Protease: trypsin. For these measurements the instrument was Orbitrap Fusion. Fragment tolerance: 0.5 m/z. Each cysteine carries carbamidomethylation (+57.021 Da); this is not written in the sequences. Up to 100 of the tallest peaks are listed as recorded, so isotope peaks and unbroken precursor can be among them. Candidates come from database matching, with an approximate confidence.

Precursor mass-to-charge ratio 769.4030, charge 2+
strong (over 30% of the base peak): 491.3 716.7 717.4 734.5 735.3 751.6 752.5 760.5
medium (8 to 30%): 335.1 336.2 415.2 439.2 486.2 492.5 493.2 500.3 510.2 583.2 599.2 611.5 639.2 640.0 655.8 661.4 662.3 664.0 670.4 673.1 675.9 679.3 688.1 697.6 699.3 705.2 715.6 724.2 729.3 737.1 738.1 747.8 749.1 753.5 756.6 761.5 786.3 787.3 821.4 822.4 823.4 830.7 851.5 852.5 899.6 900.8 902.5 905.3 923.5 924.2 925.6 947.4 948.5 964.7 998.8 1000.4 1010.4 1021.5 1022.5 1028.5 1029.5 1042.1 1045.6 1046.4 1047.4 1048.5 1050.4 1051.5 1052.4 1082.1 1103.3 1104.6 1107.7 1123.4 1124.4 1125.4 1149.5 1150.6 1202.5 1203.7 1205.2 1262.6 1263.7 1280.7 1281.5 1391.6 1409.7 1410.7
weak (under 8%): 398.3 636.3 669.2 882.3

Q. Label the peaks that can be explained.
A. y3 +YEK (439.2), y4 +A (510.2), y5 +E (639.2), y6 +L (752.5), y7 +V (851.5), y9 +GI (1021.5), y11 +MQ (1280.7), y12 +E (1409.7), b8 (899.6), b9 +E (1028.5), b11 +AY (1262.6), b12 +E (1391.6), y4-NH3 (493.2), b4-NH3 (500.3), b6-H2O (669.2), b8-NH3 (882.3), precursor-H2O++ (760.5), y6 isotope (753.5), y9 isotope (1022.5), b9 isotope (1029.5), b11 isotope (1263.7), y11 isotope (1281.5), y12 isotope (1410.7)

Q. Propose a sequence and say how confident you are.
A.
1. KEMQGIVLEAYEK, probability 99%

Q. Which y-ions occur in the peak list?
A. y3, y4, y5, y6, y7, y9, y11 and y12.

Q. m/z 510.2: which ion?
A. m/z 510.2 represents y4, namely the last 4 residues (AYEK), charge 1+.

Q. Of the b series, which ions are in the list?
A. b8, b9, b11 and b12.